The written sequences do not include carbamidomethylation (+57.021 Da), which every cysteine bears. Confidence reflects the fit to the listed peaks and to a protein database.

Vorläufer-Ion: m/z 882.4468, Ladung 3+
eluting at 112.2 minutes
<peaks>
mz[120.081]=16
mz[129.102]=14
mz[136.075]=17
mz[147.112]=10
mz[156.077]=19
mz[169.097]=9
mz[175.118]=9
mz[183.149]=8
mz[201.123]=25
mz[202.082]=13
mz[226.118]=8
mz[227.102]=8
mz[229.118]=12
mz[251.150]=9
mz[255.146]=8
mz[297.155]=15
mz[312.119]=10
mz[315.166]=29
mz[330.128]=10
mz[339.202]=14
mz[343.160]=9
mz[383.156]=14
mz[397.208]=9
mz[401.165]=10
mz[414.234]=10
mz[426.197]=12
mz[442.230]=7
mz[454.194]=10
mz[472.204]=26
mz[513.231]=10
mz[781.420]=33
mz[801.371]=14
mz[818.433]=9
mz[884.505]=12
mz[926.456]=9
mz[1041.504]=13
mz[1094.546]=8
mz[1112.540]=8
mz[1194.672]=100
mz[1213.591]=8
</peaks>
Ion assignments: y1 (156.077), y2 (255.146), y7 (781.420), y9 (1041.504), y10 (1112.540), y11 (1213.591), b2 (202.082), b3 (315.166), b4 (414.234), b9 (926.456), b11 (1094.546), b3-H2O (297.155), b4-NH3 (397.208), internal PLQ (339.202), internal PAQE (426.197)
Proposed sequence: NSLVSPAQEPAPLQTAMEPQTTVVH
Certainty: 0.90
PTMs: none; Precursor error: +0.7 ppm; Matched intensity: 35%; From protein: Calcium/calmodulin-dependent protein kinase type II subunit gamma (CAMK2G, Q13555); Protein positions: 348-372; Cleavage: one end was not made by the enzyme

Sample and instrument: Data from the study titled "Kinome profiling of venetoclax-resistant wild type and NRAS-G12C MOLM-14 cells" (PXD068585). Sample species: Homo sapiens. Experimental condition: strain: MOLM-14; material: cells; genotype: NRAS G12C; extract: multiplexed kinase inhibitor bead enrichment. The proteins were cleaved with trypsin. MS/MS on Q Exactive HF, fragmentation by HCD.